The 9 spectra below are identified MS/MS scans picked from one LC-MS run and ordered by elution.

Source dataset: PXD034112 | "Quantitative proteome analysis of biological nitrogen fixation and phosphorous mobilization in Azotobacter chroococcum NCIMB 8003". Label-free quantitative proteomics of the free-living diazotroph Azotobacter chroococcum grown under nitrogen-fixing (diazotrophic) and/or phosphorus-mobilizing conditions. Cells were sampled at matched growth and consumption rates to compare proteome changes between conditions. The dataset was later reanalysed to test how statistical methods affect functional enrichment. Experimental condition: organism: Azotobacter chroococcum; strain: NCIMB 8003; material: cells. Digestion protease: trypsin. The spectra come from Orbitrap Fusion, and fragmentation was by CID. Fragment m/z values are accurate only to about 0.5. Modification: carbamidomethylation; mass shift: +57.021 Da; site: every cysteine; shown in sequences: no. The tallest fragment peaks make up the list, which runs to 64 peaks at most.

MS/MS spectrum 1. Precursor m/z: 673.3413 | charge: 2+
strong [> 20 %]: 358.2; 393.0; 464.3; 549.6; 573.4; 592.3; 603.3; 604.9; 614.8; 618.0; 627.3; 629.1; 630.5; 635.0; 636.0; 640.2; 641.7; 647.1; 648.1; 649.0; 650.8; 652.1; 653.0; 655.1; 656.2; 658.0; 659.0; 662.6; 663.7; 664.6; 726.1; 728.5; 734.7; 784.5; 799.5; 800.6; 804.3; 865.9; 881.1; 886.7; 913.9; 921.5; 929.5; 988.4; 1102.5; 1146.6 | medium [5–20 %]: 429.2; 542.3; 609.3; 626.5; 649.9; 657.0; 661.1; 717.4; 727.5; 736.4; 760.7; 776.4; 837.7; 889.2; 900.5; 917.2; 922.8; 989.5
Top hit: AQAM[Oxidation]EAWLANPK
How sure: 99%
Calculated mass: 1344.6496 Da
Precursor error: +13.7 ppm
Intensity explained: 18%
Fragment matches:
358.2  y3
429.2  y4
542.3  y5
664.6  prec-H2O++
728.5  y6
799.5  y7
804.3  b7
900.5  b8-NH3
988.4  b9
989.5  b9 M+1
1102.5  b10
1146.6  y10

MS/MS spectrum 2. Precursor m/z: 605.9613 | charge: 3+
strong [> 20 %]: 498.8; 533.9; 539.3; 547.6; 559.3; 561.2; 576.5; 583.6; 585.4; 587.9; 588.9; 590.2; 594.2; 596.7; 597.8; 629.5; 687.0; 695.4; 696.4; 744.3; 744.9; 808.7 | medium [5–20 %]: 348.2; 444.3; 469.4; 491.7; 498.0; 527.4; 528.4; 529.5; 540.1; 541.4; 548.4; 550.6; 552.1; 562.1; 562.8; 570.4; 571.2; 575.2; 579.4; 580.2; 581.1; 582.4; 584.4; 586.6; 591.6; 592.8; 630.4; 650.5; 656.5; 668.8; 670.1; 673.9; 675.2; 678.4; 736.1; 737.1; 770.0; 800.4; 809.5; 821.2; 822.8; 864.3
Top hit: AEKDDGRWYPEFFR
How sure: 99%
Calculated mass: 1814.8376 Da
Precursor error: +13.4 ppm
Intensity explained: 35%
Fragment matches:
444.3  b4
469.4  y3
539.3  y12+++
559.3  b5
561.2  b9++
629.5  y9++
687.0  y10++
695.4  y5
696.4  y5 M+1
744.3  y11++
808.7  y12++

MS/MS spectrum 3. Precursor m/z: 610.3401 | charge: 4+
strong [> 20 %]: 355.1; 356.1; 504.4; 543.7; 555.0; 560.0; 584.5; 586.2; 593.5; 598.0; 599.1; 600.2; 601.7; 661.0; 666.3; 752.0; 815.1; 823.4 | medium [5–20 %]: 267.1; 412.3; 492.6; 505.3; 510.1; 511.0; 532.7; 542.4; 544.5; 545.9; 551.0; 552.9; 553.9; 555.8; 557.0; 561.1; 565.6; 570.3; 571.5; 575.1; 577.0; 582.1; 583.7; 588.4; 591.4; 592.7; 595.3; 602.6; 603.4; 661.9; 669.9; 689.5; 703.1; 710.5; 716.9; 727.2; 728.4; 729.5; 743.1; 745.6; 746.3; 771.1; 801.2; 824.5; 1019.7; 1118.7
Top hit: ALYRVEDGDVVITALPHQVSGAK
How sure: 90%
Calculated mass: 2437.2965 Da
Precursor error: +14.2 ppm
Intensity explained: 24%
Fragment matches:
504.4  b4 or y10++
555.0  y11++
560.0  b10++
661.0  y13++
710.5  y14++
752.0  b14++
823.4  y8
824.5  y8 M+1
1019.7  b9
1118.7  b10 or y21-H2O++

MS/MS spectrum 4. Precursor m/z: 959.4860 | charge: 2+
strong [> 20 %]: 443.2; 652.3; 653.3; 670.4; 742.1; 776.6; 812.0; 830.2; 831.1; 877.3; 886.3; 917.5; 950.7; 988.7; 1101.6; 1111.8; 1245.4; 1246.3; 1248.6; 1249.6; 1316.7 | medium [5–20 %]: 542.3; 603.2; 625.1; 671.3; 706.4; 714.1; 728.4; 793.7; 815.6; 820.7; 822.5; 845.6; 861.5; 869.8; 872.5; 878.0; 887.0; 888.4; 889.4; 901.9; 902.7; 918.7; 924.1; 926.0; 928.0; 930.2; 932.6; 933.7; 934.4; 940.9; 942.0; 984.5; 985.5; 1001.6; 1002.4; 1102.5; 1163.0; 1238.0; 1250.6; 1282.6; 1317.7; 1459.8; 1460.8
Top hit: QGGGCPLPYAGKIEASAIE
How sure: 90%
Calculated mass: 1916.9302 Da
Precursor error: +14.2 ppm
Intensity explained: 30%
Fragment matches:
443.2  b5-NH3
625.1  y12++
652.3  b7-H2O
653.3  b7-NH3
670.4  b7
671.3  b7 M+1
886.3  b18++
917.5  y9
918.7  y9 M+1
950.7  prec-H2O++
984.5  b10-NH3
988.7  y10
1001.6  b10
1248.6  y12
1249.6  y12 M+1
1282.6  b13-NH3

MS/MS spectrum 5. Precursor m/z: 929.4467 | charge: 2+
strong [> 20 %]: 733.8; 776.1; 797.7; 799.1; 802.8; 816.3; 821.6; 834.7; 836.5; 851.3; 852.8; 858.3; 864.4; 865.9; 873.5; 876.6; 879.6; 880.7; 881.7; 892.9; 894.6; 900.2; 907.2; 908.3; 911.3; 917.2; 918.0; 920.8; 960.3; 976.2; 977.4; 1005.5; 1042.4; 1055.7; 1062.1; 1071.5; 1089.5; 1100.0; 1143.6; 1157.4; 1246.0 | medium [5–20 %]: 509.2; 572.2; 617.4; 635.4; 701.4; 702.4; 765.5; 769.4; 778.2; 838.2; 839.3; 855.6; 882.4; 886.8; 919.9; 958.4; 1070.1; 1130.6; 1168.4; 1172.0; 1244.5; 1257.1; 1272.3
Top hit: ESFEYIICDSPAGIEK
How sure: 90%
Calculated mass: 1856.8502 Da
Precursor error: +15.4 ppm
Intensity explained: 21%
Fragment matches:
701.4  y7
769.4  b6
816.3  y8
821.6  y14++
864.4  b7-H2O
882.4  b7
976.2  y9
977.4  y9 M+1
1042.4  b8
1089.5  y10
1157.4  b9
1244.5  b10

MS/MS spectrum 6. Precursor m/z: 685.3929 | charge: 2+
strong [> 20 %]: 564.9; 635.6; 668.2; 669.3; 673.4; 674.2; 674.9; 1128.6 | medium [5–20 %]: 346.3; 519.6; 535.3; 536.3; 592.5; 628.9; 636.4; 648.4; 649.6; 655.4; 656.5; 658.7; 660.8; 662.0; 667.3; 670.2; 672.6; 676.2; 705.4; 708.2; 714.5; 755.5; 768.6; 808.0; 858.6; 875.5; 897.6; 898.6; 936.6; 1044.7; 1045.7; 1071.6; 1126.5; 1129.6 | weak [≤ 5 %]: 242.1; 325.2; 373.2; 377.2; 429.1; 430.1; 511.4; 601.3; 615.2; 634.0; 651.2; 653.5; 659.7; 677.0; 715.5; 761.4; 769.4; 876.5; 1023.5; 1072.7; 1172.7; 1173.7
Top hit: LQGPVNLISAAMR
How sure: 99%
Calculated mass: 1368.7548 Da
Precursor error: +12.0 ppm
Intensity explained: 25%
Fragment matches:
242.1  b2
377.2  y3
535.3  y5
564.9  y11++
592.5  b6-NH3
628.9  y12++
648.4  y6
649.6  y6 M+1
676.2  prec-H2O++
705.4  b7-NH3
761.4  y7
858.6  y8-NH3
875.5  y8
876.5  y8 M+1
1071.6  y10
1072.7  y10 M+1
1128.6  y11
1129.6  y11 M+1

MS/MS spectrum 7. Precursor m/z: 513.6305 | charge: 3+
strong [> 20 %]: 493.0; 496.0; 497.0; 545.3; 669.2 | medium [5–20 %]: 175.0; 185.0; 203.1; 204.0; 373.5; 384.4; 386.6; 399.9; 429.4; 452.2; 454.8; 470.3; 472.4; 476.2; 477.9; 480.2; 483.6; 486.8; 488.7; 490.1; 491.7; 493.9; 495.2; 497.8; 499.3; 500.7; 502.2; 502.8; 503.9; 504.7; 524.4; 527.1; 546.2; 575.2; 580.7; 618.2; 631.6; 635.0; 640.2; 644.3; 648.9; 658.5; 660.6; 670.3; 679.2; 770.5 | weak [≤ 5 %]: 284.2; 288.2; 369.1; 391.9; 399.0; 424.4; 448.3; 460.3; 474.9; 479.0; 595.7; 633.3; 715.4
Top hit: TTFKAFANLGDLLK
How sure: 99%
Calculated mass: 1537.8504 Da
Precursor error: +12.5 ppm
Intensity explained: 34%
Fragment matches:
175.0  a2
203.1  b2
384.4  b7++
460.3  b4-H2O
470.3  y4-H2O
496.0  y9++
545.3  y5
546.2  y5 M+1
658.5  y6
669.2  y12++

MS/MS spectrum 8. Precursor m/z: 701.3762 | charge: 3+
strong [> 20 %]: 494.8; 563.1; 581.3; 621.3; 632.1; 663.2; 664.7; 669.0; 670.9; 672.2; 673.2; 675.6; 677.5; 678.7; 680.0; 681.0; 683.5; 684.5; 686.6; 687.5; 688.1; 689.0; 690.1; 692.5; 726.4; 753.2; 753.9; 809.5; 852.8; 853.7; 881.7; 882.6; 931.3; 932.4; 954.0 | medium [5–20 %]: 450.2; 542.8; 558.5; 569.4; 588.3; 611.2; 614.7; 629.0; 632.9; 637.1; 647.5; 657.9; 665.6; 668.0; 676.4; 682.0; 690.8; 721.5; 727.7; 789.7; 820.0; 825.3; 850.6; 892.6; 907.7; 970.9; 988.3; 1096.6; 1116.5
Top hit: QIVGSLLQCDYVGFHIPR
How sure: 99%
Calculated mass: 2101.0779 Da
Precursor error: +13.7 ppm
Intensity explained: 22%
Fragment matches:
581.3  b6-NH3
621.3  y16+++
726.4  y6
753.2  y12++
809.5  y13++
825.3  y7
881.7  y15++
931.3  y16++

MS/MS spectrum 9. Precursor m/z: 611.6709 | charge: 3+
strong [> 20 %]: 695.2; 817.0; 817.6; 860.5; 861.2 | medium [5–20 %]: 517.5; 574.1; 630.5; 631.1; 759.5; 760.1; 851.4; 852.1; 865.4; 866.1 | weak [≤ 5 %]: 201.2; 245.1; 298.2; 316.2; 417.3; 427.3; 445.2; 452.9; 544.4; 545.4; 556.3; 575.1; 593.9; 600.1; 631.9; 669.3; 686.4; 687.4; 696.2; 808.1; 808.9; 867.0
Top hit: LSDEELIEAFAALQKR
How sure: 99%
Calculated mass: 1831.9680 Da
Precursor error: +12.5 ppm
Intensity explained: 47%
Fragment matches:
201.2  b2
445.2  b4
517.5  y9++
630.5  y11++
695.2  y12++
759.5  y13++
808.1  y14-H2O++
817.0  y14++
851.4  y15-H2O++
860.5  y15++